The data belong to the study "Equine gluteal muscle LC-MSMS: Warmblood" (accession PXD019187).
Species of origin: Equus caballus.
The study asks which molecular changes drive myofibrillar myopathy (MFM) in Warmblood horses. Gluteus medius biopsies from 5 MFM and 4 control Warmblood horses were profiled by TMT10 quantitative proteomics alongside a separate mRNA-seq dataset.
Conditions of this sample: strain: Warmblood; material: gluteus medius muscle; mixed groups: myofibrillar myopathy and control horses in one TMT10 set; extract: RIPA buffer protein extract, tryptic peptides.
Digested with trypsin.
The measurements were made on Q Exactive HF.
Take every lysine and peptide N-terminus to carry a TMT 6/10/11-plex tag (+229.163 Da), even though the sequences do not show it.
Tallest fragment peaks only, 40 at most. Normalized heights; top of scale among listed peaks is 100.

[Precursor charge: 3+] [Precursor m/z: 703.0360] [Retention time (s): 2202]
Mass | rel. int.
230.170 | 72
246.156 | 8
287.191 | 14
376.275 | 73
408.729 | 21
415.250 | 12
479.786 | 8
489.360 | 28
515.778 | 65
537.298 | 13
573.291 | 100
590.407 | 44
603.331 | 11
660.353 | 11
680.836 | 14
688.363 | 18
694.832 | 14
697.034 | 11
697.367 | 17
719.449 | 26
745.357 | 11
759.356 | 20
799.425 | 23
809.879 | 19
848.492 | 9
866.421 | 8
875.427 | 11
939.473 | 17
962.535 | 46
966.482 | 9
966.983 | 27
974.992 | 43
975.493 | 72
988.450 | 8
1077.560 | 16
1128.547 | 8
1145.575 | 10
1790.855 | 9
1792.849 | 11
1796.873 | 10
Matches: {"GQTSGRVDDNEETIK": "very high"}
Calculated monoisotopic mass: 2106.0959 Da | Share of listed intensity explained: 70% | Precursor neutral mass: 2106.086 Da | Order taken from the database: T3-S4, V7-D8
Explained peaks: y1 (376.275) | y2 (489.360) | y3 (590.407) | y4 (719.449) | y5 (848.492) | y6 (962.535) | y7 (1077.560) | b1 (287.191) | b2 (415.250) | b4 (603.331) | b5 (660.353) | b6++ (408.729) | b8++ (515.778) | b9 (1145.575) | b9++ (573.291) | b11++ (694.832) | b12++ (759.356) | b13++ (809.879) | b14++ (866.421) | b6-NH3 (799.425) | b9-NH3 (1128.547) | precursor-H2O+++ (697.034) | precursor-NH3+++ (697.367) | whole tag (230.170)